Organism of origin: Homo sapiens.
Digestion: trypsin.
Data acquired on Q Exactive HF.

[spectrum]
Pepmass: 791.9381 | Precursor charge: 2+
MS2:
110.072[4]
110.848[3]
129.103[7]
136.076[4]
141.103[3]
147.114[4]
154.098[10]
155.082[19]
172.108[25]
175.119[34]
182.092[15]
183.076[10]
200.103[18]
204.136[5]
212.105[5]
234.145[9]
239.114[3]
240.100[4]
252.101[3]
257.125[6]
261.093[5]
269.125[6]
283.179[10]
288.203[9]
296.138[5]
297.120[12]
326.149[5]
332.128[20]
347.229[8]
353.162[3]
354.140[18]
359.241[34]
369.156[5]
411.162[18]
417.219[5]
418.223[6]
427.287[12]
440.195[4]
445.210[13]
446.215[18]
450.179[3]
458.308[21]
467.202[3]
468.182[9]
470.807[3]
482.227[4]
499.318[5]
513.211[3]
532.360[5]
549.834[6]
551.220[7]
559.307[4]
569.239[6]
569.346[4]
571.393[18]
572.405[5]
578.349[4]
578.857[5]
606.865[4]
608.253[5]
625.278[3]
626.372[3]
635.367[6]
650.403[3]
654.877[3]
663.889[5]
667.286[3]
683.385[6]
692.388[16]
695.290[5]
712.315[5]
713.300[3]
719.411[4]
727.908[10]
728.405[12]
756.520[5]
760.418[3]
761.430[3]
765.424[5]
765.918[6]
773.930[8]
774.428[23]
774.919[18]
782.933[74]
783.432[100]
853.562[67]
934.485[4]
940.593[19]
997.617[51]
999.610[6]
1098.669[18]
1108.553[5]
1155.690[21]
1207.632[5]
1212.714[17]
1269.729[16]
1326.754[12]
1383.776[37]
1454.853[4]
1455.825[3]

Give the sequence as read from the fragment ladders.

The neutral mass is 1581.862 Da for the 2+ precursor at m/z 791.9381.

From a start of water plus a proton (19.018), the y ions read from the C-terminal end:
y1 175.119: +156.101 = R
y2 288.203: +113.084 = L/I
y3 359.241: +71.038 = A
y4 458.308: +99.067 = V
y5 571.393: +113.085 = L/I
y6 756.520: +185.127 = K(+57.02)
y7 853.562: +97.042 = P
y8 940.593: +87.031 = S
y9 997.617: +57.024 = G
y10 1098.669: +101.052 = T
y11 1155.690: +57.021 = G
y12 1212.714: +57.024 = G
y13 1269.729: +57.015 = G
y14 1326.754: +57.025 = G
y15 1383.776: +57.022 = G
Remaining mass between the last y ion and MH+: 199.09 = a gap (could be A + Q, in either order)

b series (read from the N-terminus; start 1.007, a proton):
b2 200.103: +199.096 = a gap (could be A + Q, in either order)
b3 257.125: +57.022 = G

Putting the steps together: [199.096 Da]GGGGGTGSPK[Carbamidomethyl]LVALR. This is not a full sequence. L = Leu or Ile.

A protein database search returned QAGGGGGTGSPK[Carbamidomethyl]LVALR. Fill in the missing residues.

- QA: calculated 199.096, observed 199.096
Whole peptide: calculated 1581.859 Da, measured 1581.862.

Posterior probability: 90%
Fragment ions: 175.12 (y(1)), 288.20 (y(2)), 359.24 (y(3)), 458.31 (y(4)), 571.39 (y(5)), 756.52 (y(6)), 853.56 (y(7)), 940.59 (y(8)), 470.81 (y(8) 2+), 997.62 (y(9)), 499.32 (y(9) 2+), 1098.67 (y(10)), 549.83 (y(10) 2+), 1155.69 (y(11)), 578.35 (y(11) 2+), 1212.71 (y(12)), 606.87 (y(12) 2+), 1269.73 (y(13)), 635.37 (y(13) 2+), 1326.75 (y(14)), 1383.78 (y(15)), 692.39 (y(15) 2+), 727.91 (y(16) 2+), 200.10 (b(2)), 257.13 (b(3)), 569.35 (y(11)-H2O 2+), 654.88 (y(14)-H2O 2+), 683.39 (y(15)-H2O 2+), 182.09 (b(2)-H2O), 183.08 (b(2)-NH3), 239.11 (b(3)-H2O), 240.10 (b(3)-NH3), 296.14 (b(4)-H2O), 297.12 (b(4)-NH3), 353.16 (b(5)-H2O), 354.14 (b(5)-NH3), 411.16 (b(6)-NH3), 467.20 (b(7)-H2O), 468.18 (b(7)-NH3), 569.24 (b(8)-NH3), 625.28 (b(9)-H2O), 1108.55 (b(13)-NH3), 172.11 (a(2)), 782.93 (precursor-H2O 2+), 783.43 (precursor-NH3 2+), 283.18 (internal PK[Carbamidomethyl]), 728.41 (y(16) 2+ M+1)